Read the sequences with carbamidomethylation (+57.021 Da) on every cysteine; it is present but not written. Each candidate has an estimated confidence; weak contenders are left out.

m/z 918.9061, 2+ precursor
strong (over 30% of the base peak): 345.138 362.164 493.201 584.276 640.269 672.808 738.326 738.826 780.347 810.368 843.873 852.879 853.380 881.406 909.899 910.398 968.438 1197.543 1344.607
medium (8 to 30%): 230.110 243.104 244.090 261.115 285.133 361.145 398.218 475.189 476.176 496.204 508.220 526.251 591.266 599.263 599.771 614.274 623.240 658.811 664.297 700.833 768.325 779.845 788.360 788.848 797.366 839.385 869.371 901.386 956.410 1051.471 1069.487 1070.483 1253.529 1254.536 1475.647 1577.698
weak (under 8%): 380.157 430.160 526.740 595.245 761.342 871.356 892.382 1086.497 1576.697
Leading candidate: FHLGEPEASTQFMTQN
Probability correct: 0.99
Alternative assignments: none
Molecular formula: C80H117N21O27S
Calculated monoisotopic mass: 1835.8148 Da
Matched intensity: 87%
Bonds covered: 12 of 15
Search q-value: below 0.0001
Precursor neutral mass: 1835.798 Da
Stretches of unproven order: F1-H2, G4-E5, P6-E7
Assigned peaks: 230.110 is int TQ, 244.090 is y2-NH3, 261.115 is y2, 285.133 is b2, 345.138 is y3-NH3, 362.164 is y3, 380.157 is int FMT, 398.218 is b3, 475.189 is y4-H2O, 476.176 is y4-NH3, 493.201 is y4, 508.220 is int TQFM, 584.276 is b5, 614.274 is int PEASTQ, 623.240 is y5-NH3, 640.269 is y5, 664.297 is b12-NH3^2+, 672.808 is b12^2+, 738.326 is b13^2+, 738.826 is b13^2+ isotope, 768.325 is y6, 779.845 is b14-H2O^2+, 780.347 is b14-H2O^2+ isotope, 788.848 is b14^2+, 810.368 is b7, 843.873 is b15-H2O^2+, 852.879 is b15^2+, 853.380 is b15^2+ isotope, 869.371 is y7, 881.406 is b8, 909.899 is prec-H2O^2+, 910.398 is prec-NH3^2+, 956.410 is y8, 968.438 is b9, 1051.471 is b10-H2O, 1069.487 is b10, 1070.483 is b10 isotope, 1197.543 is b11, 1253.529 is y11, 1254.536 is y11 isotope, 1344.607 is b12, 1475.647 is b13, 1576.697 is b14, 1577.698 is b14 isotope

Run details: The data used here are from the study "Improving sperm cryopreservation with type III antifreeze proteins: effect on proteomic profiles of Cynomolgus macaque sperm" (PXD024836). The proteins were cleaved with trypsin. Acquisition instrument: timsTOF Pro.